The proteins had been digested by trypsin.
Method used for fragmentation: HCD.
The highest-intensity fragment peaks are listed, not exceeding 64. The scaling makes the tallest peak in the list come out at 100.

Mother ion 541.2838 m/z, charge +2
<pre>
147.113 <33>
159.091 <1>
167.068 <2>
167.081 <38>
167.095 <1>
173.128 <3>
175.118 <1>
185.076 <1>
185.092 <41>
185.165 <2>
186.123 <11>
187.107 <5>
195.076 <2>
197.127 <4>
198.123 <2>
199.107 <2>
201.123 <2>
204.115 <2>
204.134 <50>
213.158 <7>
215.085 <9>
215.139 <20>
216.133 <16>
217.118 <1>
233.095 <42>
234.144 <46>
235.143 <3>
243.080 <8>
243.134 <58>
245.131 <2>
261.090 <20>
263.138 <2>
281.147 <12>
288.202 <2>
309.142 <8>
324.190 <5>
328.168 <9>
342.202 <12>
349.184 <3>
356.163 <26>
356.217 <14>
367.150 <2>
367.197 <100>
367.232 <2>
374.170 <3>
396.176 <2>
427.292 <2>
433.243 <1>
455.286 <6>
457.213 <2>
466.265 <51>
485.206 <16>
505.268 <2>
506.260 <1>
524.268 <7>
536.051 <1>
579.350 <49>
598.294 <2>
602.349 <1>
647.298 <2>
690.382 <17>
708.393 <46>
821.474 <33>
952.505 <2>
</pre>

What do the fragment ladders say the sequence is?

Precursor: m/z 541.2838; charge: 2+; neutral mass: 1080.553 Da.

y series read C-terminus first; origin at water plus a proton (19.018):
y1 147.113: +128.095 = K
y2 204.134: +57.021 = G
y3 367.197: +163.063 = Y
y4 466.265: +99.068 = V
y5 579.350: +113.085 = L/I
y6 708.393: +129.043 = E
y7 821.474: +113.081 = L/I
The whole peptide (MH+) lies 260.09 above the last y ion, matching a gap that fits E + M (order open)

Beginning at a proton (1.007), read the b ions from the N-terminus:
b2 261.090: +260.083 = a gap that fits E + M (order open)
b3 374.170: +113.080 = L/I

These steps get as far as (260.083 Da)LELVYGK, leaving the gaps open. Mass does not tell L from I, so L stands for either.

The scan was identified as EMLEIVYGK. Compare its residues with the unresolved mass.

- EM: calculated 260.083, observed 260.083
Its calculated mass is 1080.553 Da, and the precursor gives 1080.553.

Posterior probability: 0.99
Annotated peaks:
147.113 y1
185.165 int. IV-CO
186.123 y2-H2O
187.107 y2-NH3
204.134 y2
213.158 int. IV
215.139 int. LE-CO
233.095 a2
235.143 int. VY-CO
243.080 b2-H2O
243.134 int. LE
245.131 int. ML
261.090 b2
263.138 int. VY
324.190 int. EIV-H2O
342.202 int. EIV
349.184 y3-H2O
356.163 b3-H2O
356.217 int. LEI
367.197 y3
374.170 b3
433.243 int. IVYG
455.286 int. LEIV
466.265 y4
485.206 b4-H2O
505.268 int. EIVY
579.350 y5
598.294 b5-H2O
690.382 y6-H2O
708.393 y6
821.474 y7